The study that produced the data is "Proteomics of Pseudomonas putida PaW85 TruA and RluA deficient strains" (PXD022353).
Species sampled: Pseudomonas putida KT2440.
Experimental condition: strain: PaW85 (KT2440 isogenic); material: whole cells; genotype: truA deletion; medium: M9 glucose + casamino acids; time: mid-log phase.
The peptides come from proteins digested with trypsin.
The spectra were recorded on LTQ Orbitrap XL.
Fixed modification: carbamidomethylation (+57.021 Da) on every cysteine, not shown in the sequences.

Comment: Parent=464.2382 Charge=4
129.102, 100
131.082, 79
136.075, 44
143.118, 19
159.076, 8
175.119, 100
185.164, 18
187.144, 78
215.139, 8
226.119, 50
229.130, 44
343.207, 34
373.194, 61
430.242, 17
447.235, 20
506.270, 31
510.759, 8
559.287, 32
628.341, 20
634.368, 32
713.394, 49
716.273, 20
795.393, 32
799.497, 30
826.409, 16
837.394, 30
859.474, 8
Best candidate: SAFDSRYPAPQKYPAR [probable, 90%]
Modifications: none | Molecular formula: C84H124N24O24 | Monoisotopic mass: 1852.9220 Da | Share of listed intensity explained: 45% | Cleavages seen: 6 of 15 | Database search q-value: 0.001 | Protein: N-succinylarginine dihydrolase (astB, Q88EI5) | Taxon: Pseudomonas putida | Measured neutral mass: 1852.924 Da | Order taken from the database: S1-A2, F3-A9, P10-Q11, P14-A15
Assigned peaks: 175.119 = y1+; 343.207 = y3+; 506.270 = y4+; 634.368 = y5+; 859.474 = y7+; 430.242 = y7++; 159.076 = b2+; 229.130 = y2-NH3+; 131.082 = a2+; 226.119 = internal-PQ; 136.075 = immonium Y